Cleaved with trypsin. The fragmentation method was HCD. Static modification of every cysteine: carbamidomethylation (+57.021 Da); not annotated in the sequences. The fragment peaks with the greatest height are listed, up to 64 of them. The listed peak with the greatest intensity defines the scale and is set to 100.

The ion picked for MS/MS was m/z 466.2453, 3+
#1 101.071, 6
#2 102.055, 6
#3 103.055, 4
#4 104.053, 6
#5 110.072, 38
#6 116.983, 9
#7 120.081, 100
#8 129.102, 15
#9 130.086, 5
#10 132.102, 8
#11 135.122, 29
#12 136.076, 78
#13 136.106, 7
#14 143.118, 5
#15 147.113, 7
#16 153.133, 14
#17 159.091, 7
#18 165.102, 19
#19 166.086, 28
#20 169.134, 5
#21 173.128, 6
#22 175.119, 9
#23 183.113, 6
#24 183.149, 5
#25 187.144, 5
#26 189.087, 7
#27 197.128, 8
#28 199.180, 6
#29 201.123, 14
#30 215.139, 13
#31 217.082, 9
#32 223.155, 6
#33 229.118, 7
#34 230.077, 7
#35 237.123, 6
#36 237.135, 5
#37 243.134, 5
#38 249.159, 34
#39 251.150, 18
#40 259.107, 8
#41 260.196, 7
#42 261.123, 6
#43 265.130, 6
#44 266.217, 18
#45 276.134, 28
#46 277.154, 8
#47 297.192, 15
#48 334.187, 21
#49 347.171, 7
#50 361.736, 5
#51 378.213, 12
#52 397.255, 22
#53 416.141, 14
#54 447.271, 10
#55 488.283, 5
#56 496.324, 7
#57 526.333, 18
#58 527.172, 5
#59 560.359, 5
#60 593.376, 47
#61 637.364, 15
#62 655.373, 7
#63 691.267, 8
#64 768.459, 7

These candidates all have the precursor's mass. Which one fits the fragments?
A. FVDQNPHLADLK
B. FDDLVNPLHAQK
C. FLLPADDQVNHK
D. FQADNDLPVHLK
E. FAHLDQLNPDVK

Candidate D. The number of matched b and y ions is 2 for A, 1 for B, 1 for C, 9 for D and 1 for E.

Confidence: 99%
Identified fragments: y1 147.113, y2 260.196, y3 397.255, y4 496.324, y5 593.376, y5++ 297.192, b2 276.134, b3 347.171, b6 691.267, y1-H2O 129.102, y1-NH3 130.086, b2-NH3 259.107, internal PVH 334.187, internal ADND 416.141, internal LPVH 447.271, imm. Q 101.071, imm. H 110.072, imm. F 120.081